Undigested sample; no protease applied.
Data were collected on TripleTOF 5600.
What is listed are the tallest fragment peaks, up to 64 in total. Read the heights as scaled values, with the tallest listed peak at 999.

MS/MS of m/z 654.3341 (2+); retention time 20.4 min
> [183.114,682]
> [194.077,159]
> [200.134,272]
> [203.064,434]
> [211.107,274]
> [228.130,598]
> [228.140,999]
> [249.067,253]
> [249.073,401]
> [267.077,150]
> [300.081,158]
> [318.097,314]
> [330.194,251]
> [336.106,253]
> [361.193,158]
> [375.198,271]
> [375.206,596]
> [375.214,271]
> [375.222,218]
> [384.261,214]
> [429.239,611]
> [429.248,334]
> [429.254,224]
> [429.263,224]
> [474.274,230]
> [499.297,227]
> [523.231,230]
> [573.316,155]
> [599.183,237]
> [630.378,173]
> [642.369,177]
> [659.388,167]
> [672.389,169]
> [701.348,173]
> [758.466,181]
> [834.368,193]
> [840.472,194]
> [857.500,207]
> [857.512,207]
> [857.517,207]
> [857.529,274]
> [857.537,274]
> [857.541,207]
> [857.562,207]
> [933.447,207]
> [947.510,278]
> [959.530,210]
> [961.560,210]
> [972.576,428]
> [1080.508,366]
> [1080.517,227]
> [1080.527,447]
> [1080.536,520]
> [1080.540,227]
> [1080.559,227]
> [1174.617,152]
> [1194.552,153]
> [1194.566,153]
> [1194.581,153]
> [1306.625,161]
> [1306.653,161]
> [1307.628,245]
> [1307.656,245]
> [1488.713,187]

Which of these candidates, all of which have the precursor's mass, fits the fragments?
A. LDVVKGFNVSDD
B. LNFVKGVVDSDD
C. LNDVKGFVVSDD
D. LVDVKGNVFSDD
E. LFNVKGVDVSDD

Best fit: B
Matched b and y ions: 5 for A, 16 for B, 7 for C, 5 for D and 12 for E.

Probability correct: 99%
Peak labels: a(2) = 200.134, b(2)-NH3 = 211.107, b(2) = 228.130, y(2) = 249.073, y(3)-H2O = 318.097, b(6)++ = 330.194, y(3) = 336.106, int NFV = 361.193, b(3) = 375.206, int VKGV = 384.261, b(8)++ = 429.263, b(4) = 474.274, b(6)-NH3 = 642.369, b(6) = 659.388, b(7) = 758.466, y(8) = 834.368, b(8)-NH3 = 840.472, b(8) = 857.529, y(9) = 933.447, b(9) = 972.576, y(10) = 1080.517, b(11) = 1174.617, y(11) = 1194.566, p = 1307.656